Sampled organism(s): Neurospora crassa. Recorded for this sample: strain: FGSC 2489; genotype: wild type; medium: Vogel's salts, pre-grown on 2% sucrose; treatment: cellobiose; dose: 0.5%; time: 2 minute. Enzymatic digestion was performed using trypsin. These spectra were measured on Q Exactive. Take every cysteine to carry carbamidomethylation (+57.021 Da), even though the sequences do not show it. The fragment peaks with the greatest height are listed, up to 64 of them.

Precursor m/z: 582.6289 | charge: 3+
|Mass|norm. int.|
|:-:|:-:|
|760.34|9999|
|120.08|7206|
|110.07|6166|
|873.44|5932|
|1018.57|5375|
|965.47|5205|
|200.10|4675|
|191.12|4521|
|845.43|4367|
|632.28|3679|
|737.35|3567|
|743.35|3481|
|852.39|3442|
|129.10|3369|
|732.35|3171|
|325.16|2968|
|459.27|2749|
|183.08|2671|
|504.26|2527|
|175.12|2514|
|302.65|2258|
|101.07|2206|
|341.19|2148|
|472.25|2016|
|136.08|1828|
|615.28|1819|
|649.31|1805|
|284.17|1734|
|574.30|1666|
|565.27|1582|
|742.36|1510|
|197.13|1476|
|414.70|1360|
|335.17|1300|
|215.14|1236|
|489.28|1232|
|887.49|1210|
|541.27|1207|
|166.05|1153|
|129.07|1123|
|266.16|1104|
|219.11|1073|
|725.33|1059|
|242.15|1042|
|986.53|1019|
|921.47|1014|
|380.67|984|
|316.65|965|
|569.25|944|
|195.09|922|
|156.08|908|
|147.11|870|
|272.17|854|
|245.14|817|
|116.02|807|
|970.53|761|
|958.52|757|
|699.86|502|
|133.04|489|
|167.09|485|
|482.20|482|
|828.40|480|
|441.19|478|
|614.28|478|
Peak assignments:
101.07 → imm. Q
110.07 → imm. H
129.10 → y1-H2O+
133.04 → imm. C(cam)
136.08 → imm. Y
147.11 → y1+
266.16 → y2-H2O+
284.17 → y2+
316.65 → b5++
341.19 → y3+
380.67 → b6++
472.25 → b4+
504.26 → y4+
614.28 → b5-H2O+
632.28 → b5+
732.35 → a6+
743.35 → y6-NH3+
760.34 → b6+
873.44 → p++
958.52 → a8+
986.53 → b8+
Matches:
1. IRDSCQIIQQYGHK	very strong, 99%
Modifications: only the fixed ones | Mass error: -1.7 ppm | Backbone bonds with an ion: 8 of 13 | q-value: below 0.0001 | Protein: Histidine phosphotransferase-1 (hpt-1, V5IQ72) | Protein positions: 97-110 | Organism: Neurospora crassa | Precursor neutral mass: 1744.865 Da | Order taken from the database: I1-S4